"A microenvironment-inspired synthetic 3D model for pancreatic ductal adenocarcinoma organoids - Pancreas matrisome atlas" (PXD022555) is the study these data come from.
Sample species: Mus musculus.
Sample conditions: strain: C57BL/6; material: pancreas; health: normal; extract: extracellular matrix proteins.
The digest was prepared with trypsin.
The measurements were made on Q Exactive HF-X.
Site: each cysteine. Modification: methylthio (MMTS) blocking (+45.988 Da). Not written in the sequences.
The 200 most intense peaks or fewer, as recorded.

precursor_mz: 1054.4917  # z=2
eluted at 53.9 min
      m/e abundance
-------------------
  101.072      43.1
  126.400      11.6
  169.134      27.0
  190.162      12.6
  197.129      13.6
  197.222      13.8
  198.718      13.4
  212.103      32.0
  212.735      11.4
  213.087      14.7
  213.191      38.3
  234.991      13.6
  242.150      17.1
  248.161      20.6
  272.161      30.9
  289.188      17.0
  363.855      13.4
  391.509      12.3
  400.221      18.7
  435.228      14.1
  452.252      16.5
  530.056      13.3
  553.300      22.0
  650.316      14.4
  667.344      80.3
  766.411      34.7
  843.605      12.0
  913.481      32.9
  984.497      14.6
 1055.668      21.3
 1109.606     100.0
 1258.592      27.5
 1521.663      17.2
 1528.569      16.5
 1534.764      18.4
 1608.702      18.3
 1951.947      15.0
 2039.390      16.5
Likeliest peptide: TGIQTSCLCPVFVNTGFTK
P(correct): 99%
Modifications: only the fixed ones
Molecular formula: C91H146N22O27S4
Precursor error: +3.7 ppm
Explained intensity: 58%
Backbone bonds with an ion: 10 of 18
Source protein: 17-beta-hydroxysteroid dehydrogenase 13 (Hsd17b13, Q8VCR2)
Location: 209-227
Observed mass: 2106.969 Da
Peak annotations: {"101.072": "Q immonium", "169.134": "internal PV-CO", "197.129": "internal PV", "242.150": "internal IQ", "248.161": "y2", "272.161": "b3", "400.221": "b4", "435.228": "y4-NH3", "452.252": "y4", "553.300": "y5", "650.316": "y6-NH3", "667.344": "y6", "766.411": "y7", "913.481": "y8", "1109.606": "y10", "1258.592": "y11"}